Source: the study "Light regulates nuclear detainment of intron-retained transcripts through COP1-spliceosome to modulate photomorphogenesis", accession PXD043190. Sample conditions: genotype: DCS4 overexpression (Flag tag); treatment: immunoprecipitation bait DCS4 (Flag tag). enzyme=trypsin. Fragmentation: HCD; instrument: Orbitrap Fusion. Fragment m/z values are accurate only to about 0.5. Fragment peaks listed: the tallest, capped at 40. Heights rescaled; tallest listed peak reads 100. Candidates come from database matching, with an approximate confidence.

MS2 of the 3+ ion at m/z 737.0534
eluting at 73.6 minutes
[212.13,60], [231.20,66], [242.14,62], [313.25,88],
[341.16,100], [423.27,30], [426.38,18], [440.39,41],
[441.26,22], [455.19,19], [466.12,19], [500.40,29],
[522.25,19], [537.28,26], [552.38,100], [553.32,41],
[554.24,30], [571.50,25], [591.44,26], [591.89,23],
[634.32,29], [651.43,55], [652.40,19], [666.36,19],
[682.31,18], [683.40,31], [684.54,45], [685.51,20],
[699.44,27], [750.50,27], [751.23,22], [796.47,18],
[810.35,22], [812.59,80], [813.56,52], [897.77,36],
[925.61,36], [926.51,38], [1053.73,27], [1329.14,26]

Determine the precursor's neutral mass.
2208.138 Da, from (m/z − 1.00728) × 3.

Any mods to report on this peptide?
Modifications to report: none.

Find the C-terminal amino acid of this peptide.
L/I, that is, leucine or isoleucine.

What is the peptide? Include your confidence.
IQAIQEELQQFPNPNEVVL
Reliability: almost certain

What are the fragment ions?
y2 231.20, b2 242.14, b3 313.25, b4 426.38, b5-NH3 537.28, b10++ 591.44, b6-NH3 666.36, b6 683.40, b7 812.59, b7 M+1 813.56, b8 925.61, b9 1053.73

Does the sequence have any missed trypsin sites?
Missed sites: 0.